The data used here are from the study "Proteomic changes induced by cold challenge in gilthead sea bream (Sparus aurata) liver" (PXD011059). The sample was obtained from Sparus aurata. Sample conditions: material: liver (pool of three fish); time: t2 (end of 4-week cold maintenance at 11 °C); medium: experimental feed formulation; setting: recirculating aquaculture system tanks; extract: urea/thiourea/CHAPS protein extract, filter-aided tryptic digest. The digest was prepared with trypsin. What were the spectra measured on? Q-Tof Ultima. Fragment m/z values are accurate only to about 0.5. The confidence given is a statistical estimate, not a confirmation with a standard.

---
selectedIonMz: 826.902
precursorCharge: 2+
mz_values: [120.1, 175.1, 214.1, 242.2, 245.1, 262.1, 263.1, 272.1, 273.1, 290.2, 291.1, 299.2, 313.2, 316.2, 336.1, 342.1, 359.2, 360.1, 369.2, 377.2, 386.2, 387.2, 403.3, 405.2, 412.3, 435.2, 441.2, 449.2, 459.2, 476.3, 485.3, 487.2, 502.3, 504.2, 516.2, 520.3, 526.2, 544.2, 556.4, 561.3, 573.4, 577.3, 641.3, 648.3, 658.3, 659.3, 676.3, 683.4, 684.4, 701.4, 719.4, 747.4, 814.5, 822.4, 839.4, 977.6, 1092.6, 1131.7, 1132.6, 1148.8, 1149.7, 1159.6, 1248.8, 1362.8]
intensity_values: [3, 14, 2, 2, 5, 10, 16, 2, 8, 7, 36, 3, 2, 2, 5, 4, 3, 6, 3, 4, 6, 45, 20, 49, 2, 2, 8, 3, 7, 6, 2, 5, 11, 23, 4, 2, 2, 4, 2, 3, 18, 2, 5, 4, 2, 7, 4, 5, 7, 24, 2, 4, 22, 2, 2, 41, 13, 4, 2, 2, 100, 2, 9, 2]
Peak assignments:
- y1, 175.1
- y2, 290.2
- y3, 403.3
- y4, 502.3
- y5, 573.4
- y6, 701.4
- y7, 814.5
- y8, 977.6
- y9, 1092.6
- y10, 1149.7
- y11, 1248.8
- b2, 291.1
- b3, 405.2
- b4, 504.2
- b5, 561.3
- b6, 676.3
- b7, 839.4
- y2-H2O, 272.1
- y3-NH3, 386.2
- y4-NH3, 485.3
- y5-NH3, 556.4
- y6-H2O, 683.4
- y6-NH3, 684.4
- y10-H2O, 1131.7
- b3-H2O, 387.2
- b4-NH3, 487.2
- b5-NH3, 544.2
- b6-H2O, 658.3
- b6-NH3, 659.3
- b7-NH3, 822.4
- a2, 263.1
- a3, 377.2
- a4, 476.3
- a6, 648.3
- imm F, 120.1
Putative IDs:
* (fo)-DFNVGDYIQAVLDR (favoured)